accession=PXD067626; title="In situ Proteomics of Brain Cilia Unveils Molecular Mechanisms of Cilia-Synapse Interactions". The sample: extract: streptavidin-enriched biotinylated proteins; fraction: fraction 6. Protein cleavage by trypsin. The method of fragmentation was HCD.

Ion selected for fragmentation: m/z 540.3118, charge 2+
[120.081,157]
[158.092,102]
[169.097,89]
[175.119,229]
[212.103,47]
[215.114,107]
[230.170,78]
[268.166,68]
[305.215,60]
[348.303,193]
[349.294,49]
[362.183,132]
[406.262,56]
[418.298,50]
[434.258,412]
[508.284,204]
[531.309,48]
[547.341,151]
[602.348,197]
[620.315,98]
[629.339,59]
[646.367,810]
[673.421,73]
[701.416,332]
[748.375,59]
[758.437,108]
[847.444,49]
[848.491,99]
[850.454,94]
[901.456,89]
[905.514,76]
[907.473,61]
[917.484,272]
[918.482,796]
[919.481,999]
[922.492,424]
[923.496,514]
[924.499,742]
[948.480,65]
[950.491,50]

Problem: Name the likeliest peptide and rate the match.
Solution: {"[TMTpro]-EPAVFGR": 0.99}

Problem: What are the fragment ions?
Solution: 120.081: immonium F | 158.092: y1-NH3 | 175.119: y1 | 215.114: y2-NH3 | 268.166: internal PAV | 305.215: tag ion | 362.183: y3-NH3 | 406.262: a1 | 434.258: b1 | 531.309: b2 | 602.348: b3 | 629.339: y6-NH3 | 646.367: y6 | 673.421: a4 | 701.416: b4 | 848.491: b5 | 905.514: b6

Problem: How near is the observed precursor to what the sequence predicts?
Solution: m/z (calc) = 540.3121; error = -0.5 ppm.